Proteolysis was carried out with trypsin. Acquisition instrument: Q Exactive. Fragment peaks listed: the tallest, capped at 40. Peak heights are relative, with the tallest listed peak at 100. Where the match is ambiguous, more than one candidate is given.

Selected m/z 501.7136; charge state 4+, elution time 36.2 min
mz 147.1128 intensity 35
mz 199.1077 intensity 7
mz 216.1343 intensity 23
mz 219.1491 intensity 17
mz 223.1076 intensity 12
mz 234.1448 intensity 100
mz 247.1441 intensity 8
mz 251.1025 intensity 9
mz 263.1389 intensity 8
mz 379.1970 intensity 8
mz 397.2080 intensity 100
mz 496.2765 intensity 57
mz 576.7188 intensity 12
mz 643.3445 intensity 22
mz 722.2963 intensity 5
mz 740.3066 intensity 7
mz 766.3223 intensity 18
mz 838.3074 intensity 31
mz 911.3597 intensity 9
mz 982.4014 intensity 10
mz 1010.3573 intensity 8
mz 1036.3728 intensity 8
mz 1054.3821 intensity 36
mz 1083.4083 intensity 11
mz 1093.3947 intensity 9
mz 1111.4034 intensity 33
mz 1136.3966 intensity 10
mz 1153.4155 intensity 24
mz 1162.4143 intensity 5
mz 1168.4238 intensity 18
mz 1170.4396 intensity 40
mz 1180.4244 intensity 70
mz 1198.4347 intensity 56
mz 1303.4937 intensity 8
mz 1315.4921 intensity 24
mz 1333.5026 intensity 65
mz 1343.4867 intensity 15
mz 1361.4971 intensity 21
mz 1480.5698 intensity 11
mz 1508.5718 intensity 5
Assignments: 147.1128 = y1; 234.1448 = y2; 397.2080 = y3; 199.1077 = y3^2+; 496.2765 = y4; 643.3445 = y5; 838.3074 = b7; 1054.3821 = b9; 1111.4034 = b10; 1198.4347 = b11; 1361.4971 = b12; 1508.5718 = b13; 216.1343 = y2-18; 379.1970 = y3-18; 1036.3728 = b9-18; 1093.3947 = b10-18; 1180.4244 = b11-18; 1343.4867 = b12-18; 1083.4083 = a10; 1170.4396 = a11; 1333.5026 = a12; 1480.5698 = a13; 219.1491 = int(FV-28); 223.1076 = int(SY-28); 247.1441 = int(FV); 251.1025 = int(SY); 263.1389 = int(VY)
Best match: NTQPIMDTDGSYFVYSK, carrying a calcium ion in place of two protons (+37.947 Da) at an undetermined site - highly likely, 90%